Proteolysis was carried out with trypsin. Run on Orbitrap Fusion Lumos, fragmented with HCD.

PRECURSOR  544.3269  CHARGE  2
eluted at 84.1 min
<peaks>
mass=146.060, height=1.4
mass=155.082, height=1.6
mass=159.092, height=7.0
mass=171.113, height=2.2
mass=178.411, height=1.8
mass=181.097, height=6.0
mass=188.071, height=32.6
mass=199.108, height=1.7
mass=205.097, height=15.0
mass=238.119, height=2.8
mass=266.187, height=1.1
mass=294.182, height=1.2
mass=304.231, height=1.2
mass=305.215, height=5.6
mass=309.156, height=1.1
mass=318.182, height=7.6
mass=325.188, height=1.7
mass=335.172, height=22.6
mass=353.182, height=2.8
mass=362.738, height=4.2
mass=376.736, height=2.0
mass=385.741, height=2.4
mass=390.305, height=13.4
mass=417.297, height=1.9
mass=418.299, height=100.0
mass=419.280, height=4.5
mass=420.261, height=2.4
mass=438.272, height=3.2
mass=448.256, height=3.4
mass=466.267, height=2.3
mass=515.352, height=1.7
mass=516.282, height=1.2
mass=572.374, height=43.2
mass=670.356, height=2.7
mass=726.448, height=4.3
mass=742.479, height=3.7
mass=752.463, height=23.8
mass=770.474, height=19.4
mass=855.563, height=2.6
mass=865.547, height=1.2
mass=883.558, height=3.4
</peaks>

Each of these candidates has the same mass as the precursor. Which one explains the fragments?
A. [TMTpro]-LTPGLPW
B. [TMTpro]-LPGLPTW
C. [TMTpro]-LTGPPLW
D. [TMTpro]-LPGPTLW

The answer is D. The counts of b and y ions that match are 4 for A, 7 for B, 6 for C and 9 for D.

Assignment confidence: very likely
Annotated peaks: 155.082 PG internal, 159.092 imm(W), 171.113 PT-CO internal, 181.097 PT-H2O internal, 199.108 PT internal, 205.097 y(1), 305.215 intact tag, 318.182 y(2), 353.182 PGPT internal, 390.305 a(1), 418.299 b(1), 466.267 PGPTL internal, 515.352 b(2), 516.282 y(4), 572.374 b(3), 670.356 y(6), 742.479 a(5), 752.463 b(5)-H2O, 770.474 b(5), 855.563 a(6), 865.547 b(6)-H2O, 883.558 b(6)